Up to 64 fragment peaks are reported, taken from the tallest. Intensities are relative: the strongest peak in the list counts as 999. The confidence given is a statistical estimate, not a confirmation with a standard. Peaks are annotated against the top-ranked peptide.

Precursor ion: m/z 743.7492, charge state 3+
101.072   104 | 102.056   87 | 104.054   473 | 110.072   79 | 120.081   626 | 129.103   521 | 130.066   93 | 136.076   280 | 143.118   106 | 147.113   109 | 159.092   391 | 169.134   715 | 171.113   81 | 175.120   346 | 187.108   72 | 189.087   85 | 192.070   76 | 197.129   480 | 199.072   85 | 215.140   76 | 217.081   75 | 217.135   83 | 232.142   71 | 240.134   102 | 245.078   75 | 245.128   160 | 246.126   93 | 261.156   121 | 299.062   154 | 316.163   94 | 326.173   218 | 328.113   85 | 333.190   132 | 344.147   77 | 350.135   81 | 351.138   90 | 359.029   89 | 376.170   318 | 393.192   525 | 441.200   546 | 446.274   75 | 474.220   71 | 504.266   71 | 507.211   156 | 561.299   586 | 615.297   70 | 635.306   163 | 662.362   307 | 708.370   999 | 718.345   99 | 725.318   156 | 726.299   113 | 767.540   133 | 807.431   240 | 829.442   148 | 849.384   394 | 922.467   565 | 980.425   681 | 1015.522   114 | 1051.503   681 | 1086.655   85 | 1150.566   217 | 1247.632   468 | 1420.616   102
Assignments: 147.113: y(1), 767.540: y(7), 1086.655: y(10), 829.442: b(7), 1015.522: b(8), 129.103: y(1)-H2O, 807.431: y(14)-NH3 2+, 101.072: immonium Q, 102.056: immonium E, 104.054: immonium M, 159.092: immonium W
Peptide call: TREIVE[Methyl]SWQSMTPALLLLK (0.15); TRE[Methyl]IVESWQSMTPALLLLK (0.10); TR[Methyl]EIVESWQSMTPALLLLK (0.10)
These differ only in where the modification sits.
Precursor neutral mass: 2228.226 Da

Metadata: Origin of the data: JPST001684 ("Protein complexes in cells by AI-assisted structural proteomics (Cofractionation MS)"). Organism(s): Bacillus subtilis subsp. subtilis str. 168. The sample: strain: 168. The peptides come from proteins digested with trypsin. The instrument used was Q Exactive.